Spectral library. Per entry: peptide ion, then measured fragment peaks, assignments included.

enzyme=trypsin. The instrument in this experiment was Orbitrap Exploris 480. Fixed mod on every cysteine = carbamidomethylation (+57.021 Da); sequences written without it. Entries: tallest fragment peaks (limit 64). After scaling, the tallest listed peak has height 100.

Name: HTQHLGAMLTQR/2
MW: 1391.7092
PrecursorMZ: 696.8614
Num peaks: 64
110.07 20 imm. H
166.10 2
175.12 4 y1
195.09 4
211.12 3 a2
221.10 3 b2-H2O
230.11 1 internal TQ
239.11 18 b2
249.10 3
251.15 2 internal HL
266.12 1 internal QH
286.15 2 y2-NH3
288.11 1
303.18 1 y2
305.14 9
306.12 2
323.15 3
331.15 4
349.16 3 b3-H2O
367.17 8 b3
377.16 2
379.21 2 internal QHL
387.20 2 y3-NH3
395.17 2
404.23 3 y3
458.23 2
476.24 3 a4
480.26 2 internal TQHL
486.22 2 b4-H2O
490.24 2
504.23 7 b4
508.25 1
517.31 3 y4
589.32 5 a5
599.30 2 b5-H2O
617.31 7 b5
632.35 1
648.35 5 y5
719.39 6 y6
745.37 2 b7
776.41 58 y7
876.42 2 b8
889.49 42 y8
989.50 3 b9
1009.53 2 y9-NH3
1026.55 66 y9
1072.54 3 b10-H2O
1119.58 2
1136.60 13 y10-H2O
1137.59 11 y10-NH3
1154.61 46 y10
1200.59 1 b11-H2O
1202.61 2
1237.65 4 y11-H2O
1255.66 32 y11
1265.64 12
1267.64 1
1313.65 6
1330.67 3
1339.67 2
1348.69 4
1357.68 7
1374.70 80
1392.71 100 p
Probability: 0.99

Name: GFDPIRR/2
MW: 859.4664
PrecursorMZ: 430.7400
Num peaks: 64
110.07 11
112.09 3 imm. R-NH3
120.08 8 imm. F
129.10 4
130.09 2
136.08 7
140.07 2
147.11 4
155.08 3
158.09 1 y1-NH3
169.13 3
175.12 14 y1
177.10 17 a2
183.15 2
185.09 2
193.10 2
197.13 3
201.12 5
205.10 6 b2
209.14 1
237.14 3
263.10 2 internal FD
271.68 6
283.14 2
303.22 1
307.16 2
316.17 1
320.12 1 b3
366.18 1
367.20 4
367.24 2 internal PIR
370.17 3
384.27 1
385.25 5
393.23 2 y6-H2O++
396.22 4
400.20 2
413.72 2
422.23 2 p-NH3++
427.28 2 y3-NH3
438.24 3
444.30 1 y3
469.24 2
481.32 2
494.27 6
494.33 2
495.28 11
499.33 2
505.26 1
509.31 2
524.33 23 y4-NH3
541.36 100 y4
614.32 9
623.34 2
624.33 2
631.33 2
632.34 9
633.33 2
639.36 5 y5-NH3
656.38 2 y5
682.30 1
686.36 1 b6
704.37 1
860.47 46 p
Probability: 0.90

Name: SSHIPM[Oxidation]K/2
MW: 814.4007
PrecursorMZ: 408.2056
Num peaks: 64
110.07 49 imm. H
112.09 8
123.01 5
129.10 100 y1-H2O
130.09 18 y1-NH3
147.08 6 a2
147.11 24 y1
158.09 6
175.12 33
195.09 6
213.13 8
217.08 7
222.66 6
223.16 14
225.10 7
228.17 6
229.00 13
245.10 6
246.16 8
251.15 13
257.12 6
271.03 20
294.12 9 b3-H2O
312.13 28 b3
327.20 18 y3-CH4SO
368.51 8
381.26 7
382.14 12
391.20 37 y3
391.68 7
395.17 8
400.70 5
425.21 26 b4
440.29 7 y4-CH4SO
446.22 17
474.21 34
504.29 14 y4
527.26 7
533.21 5
556.32 11
559.34 6
573.34 9
577.35 19 y5-CH4SO
584.31 9
602.31 15
623.31 18
625.34 5
633.29 6
640.34 22
641.34 27 y5
661.31 8
664.38 9 y6-CH4SO
669.40 7
680.30 15
686.34 12
688.36 7
695.41 7
702.39 28
751.41 13
779.41 13
796.44 68
798.35 14
814.52 79
816.36 20
Probability: 0.90

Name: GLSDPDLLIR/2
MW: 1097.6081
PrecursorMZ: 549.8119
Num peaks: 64
110.07 21
120.08 30
129.10 31
133.06 7
136.08 16
143.12 39 a2
147.11 11
154.05 8
155.08 15
159.08 20
166.09 25
171.08 6
171.11 18 b2
175.12 16 y1
185.16 7
199.18 25
201.12 12
218.15 12
227.18 19
229.12 7
237.12 5
240.10 7
244.09 10
254.15 21
258.11 6
261.16 7
296.20 11
314.21 10
324.16 8
325.19 14
367.23 8
374.24 8
386.18 18
428.27 7
471.29 99
497.32 6
514.37 18 y4
582.41 6
584.38 11
606.27 21
610.40 8
629.40 7 y5
677.34 21
687.32 5
705.33 42
726.45 100 y6
739.48 9
740.48 25
769.47 5
803.43 6
818.42 11
827.46 8
841.47 7 y7
869.54 6
870.52 20
928.51 31 y8
933.45 16
950.48 6
1061.51 13
1068.65 10
1181.74 15
1182.49 9
1296.77 9
1411.79 19
Probability: 0.99

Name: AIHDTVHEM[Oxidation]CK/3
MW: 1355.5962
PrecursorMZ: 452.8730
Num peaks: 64
110.07 62 imm. H
129.10 15 y1-H2O
130.09 5 y1-NH3
133.04 2 imm. C(cam)
147.11 7 y1
157.13 35 a2
175.12 7
181.11 2
185.13 3 b2
253.09 16 internal HD
262.14 3
304.18 3 b3-H2O
307.14 7 y2
322.19 9 b3
353.67 4
354.14 5 internal HDT
360.16 6
390.18 6 y3-CH4SO
425.21 3
429.20 3 y10+++
432.22 3
435.20 5
437.21 2 b4
501.21 5
519.22 11 y4-CH4SO
529.27 5
538.26 3 b5
565.21 5 y4-H2O
569.28 7
582.25 2
583.22 10 y4
590.27 9
614.36 4
619.32 3 b6-H2O
642.36 4
656.28 22 y5-CH4SO
666.28 3
691.31 4
719.31 4
720.28 19 y5
755.35 2 y6-CH4SO
757.38 5
767.33 3
802.34 6
819.34 3 y6
842.45 5
856.40 7 y7-CH4SO
866.34 7
888.41 7
905.41 15
905.47 12
920.40 5 y7
934.38 3
962.37 4
971.42 24 y8-CH4SO
980.39 4
991.45 5
1026.37 3
1035.42 20 y8
1044.37 5
1090.47 9
1108.48 100 y9-CH4SO
1154.47 6 y9-H2O
1172.48 78 y9
Probability: 0.99